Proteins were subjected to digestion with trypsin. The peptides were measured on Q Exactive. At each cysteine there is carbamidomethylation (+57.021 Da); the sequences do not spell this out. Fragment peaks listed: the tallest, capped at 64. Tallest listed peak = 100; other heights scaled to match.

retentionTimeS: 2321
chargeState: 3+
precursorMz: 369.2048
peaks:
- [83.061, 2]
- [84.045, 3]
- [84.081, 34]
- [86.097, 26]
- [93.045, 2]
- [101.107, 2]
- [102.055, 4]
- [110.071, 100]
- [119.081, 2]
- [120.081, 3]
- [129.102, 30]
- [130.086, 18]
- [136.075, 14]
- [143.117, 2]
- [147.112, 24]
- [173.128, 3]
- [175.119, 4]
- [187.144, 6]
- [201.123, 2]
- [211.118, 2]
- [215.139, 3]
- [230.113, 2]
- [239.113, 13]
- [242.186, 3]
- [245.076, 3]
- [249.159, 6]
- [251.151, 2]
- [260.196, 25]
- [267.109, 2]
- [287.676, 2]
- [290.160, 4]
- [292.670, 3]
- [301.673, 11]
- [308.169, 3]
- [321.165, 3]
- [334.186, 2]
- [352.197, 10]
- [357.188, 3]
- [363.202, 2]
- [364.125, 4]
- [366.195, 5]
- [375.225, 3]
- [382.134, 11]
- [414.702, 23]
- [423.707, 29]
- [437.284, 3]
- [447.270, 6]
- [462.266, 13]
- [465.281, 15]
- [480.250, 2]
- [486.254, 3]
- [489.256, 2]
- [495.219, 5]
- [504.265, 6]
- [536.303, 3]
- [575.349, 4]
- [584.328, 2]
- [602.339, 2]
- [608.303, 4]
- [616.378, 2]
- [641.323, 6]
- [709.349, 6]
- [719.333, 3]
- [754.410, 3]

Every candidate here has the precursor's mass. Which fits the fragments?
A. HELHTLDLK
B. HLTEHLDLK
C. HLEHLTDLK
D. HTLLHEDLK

D
Ion matches (b and y): 7 for A, 9 for B, 7 for C and 15 for D.

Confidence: very strong, 99%
What each peak is: Imm-E-H2O = 84.05 | Imm-K-NH3 = 84.08 | Imm-L/I = 86.10 | Imm-K = 101.11 | Imm-E = 102.06 | Imm-H = 110.07 | y_1-H2O = 129.10 | y_1-NH3 = 130.09 | y_1 = 147.11 | int(TL-CO) = 187.14 | a_2 = 211.12 | int(TL) = 215.14 | b_2 = 239.11 | y_2-H2O = 242.19 | int(ED) = 245.08 | int(LH) = 251.15 | y_2 = 260.20 | int(HE) = 267.11 | b_5-H2O²⁺ = 292.67 | b_5²⁺ = 301.67 | y_5²⁺ = 321.17 | b_3-H2O = 334.19 | b_3 = 352.20 | b_6-H2O²⁺ = 357.19 | p-H2O³⁺ = 363.20 | int(HED-H2O) = 364.13 | b_6²⁺ = 366.20 | y_3 = 375.23 | int(HED) = 382.13 | b_7-H2O²⁺ = 414.70 | b_7²⁺ = 423.71 | a_4 = 437.28 | b_4-H2O = 447.27 | b_4 = 465.28 | b_8²⁺ = 480.25 | y_4-H2O = 486.25 | int(LHED) = 495.22 | y_4 = 504.27 | b_5-H2O = 584.33 | b_5 = 602.34 | y_5 = 641.32 | y_6 = 754.41